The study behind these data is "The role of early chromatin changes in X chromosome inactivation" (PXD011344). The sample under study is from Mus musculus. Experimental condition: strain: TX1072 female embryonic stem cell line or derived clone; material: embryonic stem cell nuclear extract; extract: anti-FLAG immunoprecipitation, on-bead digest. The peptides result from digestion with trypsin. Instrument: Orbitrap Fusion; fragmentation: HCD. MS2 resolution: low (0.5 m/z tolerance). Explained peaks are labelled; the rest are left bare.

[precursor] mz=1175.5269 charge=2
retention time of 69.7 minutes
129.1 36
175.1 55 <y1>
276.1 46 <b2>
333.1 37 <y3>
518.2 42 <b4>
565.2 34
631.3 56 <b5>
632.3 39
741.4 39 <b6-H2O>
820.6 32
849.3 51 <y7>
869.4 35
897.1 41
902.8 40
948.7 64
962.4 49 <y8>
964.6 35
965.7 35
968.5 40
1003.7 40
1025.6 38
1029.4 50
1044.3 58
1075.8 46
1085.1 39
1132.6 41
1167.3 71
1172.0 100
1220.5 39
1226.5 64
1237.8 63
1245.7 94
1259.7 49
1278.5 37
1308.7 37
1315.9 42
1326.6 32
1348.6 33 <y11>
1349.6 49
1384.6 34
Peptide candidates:
* M(ox)QQNIQELEEQLEEEESAR selected as M+1	weak
* M(ox)QQNIQELEEQ(deam)LEEEESAR	very weak
Source protein: Myosin-9 (Myh9, Q8VDD5) | Position in protein: 941-959 | Taxon: Mus musculus | Measured neutral mass: 2349.039 Da (M+1 peak)